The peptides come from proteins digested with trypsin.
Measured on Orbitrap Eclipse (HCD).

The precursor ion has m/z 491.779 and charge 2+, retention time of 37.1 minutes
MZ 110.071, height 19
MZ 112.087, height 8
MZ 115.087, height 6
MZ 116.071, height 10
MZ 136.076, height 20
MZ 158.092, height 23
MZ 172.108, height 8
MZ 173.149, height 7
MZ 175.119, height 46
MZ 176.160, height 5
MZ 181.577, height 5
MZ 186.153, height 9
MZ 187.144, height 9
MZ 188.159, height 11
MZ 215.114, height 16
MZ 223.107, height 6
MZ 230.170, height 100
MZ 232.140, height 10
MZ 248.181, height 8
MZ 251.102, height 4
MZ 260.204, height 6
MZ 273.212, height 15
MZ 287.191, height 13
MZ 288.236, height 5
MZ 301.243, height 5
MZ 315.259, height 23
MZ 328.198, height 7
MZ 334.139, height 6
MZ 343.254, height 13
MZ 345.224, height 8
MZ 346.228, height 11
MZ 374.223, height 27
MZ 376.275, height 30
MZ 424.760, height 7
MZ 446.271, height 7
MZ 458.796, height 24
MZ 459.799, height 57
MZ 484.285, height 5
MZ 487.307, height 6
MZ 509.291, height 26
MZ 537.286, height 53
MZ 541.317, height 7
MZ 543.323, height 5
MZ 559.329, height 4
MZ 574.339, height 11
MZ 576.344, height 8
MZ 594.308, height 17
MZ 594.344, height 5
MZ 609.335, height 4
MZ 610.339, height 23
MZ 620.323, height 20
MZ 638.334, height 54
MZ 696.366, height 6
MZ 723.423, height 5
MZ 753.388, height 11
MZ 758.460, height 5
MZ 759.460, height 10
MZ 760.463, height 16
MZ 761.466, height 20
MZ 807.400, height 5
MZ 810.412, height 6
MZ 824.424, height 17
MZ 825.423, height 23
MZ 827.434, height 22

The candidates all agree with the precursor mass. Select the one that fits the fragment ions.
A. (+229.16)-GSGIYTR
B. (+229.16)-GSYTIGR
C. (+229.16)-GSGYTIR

(+229.16)-GSYTIGR (B). The b and y ion matches total 5 for A, 10 for B and 6 for C.

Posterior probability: 0.95
Explained peaks:
- 175.119: y1
- 232.140: y2
- 345.224: y3
- 446.271: y4
- 609.335: y5
- 696.366: y6
- 287.191: b1
- 374.223: b2
- 537.286: b3
- 638.334: b4
- 158.092: y1-NH3
- 215.114: y2-NH3
- 328.198: y3-NH3
- 620.323: b4-H2O
- 346.228: a2
- 509.291: a3
- 610.339: a4
- 112.087: Imm-R-NH3
- 136.076: Imm-Y
- 230.170: intact tag